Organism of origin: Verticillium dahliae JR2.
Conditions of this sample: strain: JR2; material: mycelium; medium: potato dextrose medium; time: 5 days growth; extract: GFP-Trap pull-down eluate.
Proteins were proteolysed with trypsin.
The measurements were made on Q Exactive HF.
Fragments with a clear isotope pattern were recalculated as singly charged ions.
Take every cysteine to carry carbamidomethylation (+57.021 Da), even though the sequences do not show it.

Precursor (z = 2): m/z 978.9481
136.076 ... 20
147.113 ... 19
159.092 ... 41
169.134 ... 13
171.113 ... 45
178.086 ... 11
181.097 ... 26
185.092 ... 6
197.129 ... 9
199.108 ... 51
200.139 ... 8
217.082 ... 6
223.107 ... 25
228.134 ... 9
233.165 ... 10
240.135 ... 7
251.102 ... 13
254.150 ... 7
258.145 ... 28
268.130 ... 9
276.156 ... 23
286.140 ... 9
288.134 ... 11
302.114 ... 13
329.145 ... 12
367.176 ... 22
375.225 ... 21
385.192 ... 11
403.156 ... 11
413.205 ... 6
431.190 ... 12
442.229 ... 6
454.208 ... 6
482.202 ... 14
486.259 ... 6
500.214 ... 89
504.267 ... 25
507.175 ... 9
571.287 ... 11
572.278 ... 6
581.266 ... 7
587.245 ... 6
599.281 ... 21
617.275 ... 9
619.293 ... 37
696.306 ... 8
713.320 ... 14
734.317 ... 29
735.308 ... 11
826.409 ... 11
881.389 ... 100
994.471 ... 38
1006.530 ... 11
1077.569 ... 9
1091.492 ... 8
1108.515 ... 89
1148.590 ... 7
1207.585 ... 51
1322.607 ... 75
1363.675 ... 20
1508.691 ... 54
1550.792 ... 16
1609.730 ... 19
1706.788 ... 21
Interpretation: YSPTWDVNIFDDEVEK (very strong)
Mods: none
Calculated monoisotopic mass: 1955.8789 Da
Precursor error: +1.4 ppm
Cleavages seen: 14 of 15
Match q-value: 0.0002
Residues the ladder does not order: Y1-S2
Peaks accounted for:
m/z 147.11: y1
m/z 276.16: y2
m/z 375.23: y3
m/z 504.27: y4
m/z 619.29: y5
m/z 734.32: y6
m/z 881.39: y7
m/z 994.47: y8
m/z 1108.52: y9
m/z 1207.59: y10
m/z 1322.61: y11
m/z 1508.69: y12
m/z 1609.73: y13
m/z 1706.79: y14
m/z 251.10: b2
m/z 258.15: y2-H2O
m/z 486.26: y4-H2O
m/z 1091.49: y9-NH3
m/z 431.19: b4-H2O
m/z 617.28: b5-H2O
m/z 223.11: a2
m/z 171.11: int(PT-CO)
m/z 181.10: int(PT-H2O)
m/z 185.09: int(SP)
m/z 199.11: int(PT)
m/z 200.14: int(NI-CO)
m/z 228.13: int(NI)
m/z 268.13: int(SPT-H2O)
m/z 286.14: int(SPT)
m/z 288.13: int(TW)
m/z 302.11: int(WD)
m/z 329.15: int(DVN)
m/z 442.23: int(DVNI)
m/z 500.21: int(PTWD)
m/z 507.18: int(FDDE)
m/z 599.28: int(PTWDV)
m/z 713.32: int(PTWDVN)
m/z 136.08: imm Y
m/z 159.09: imm W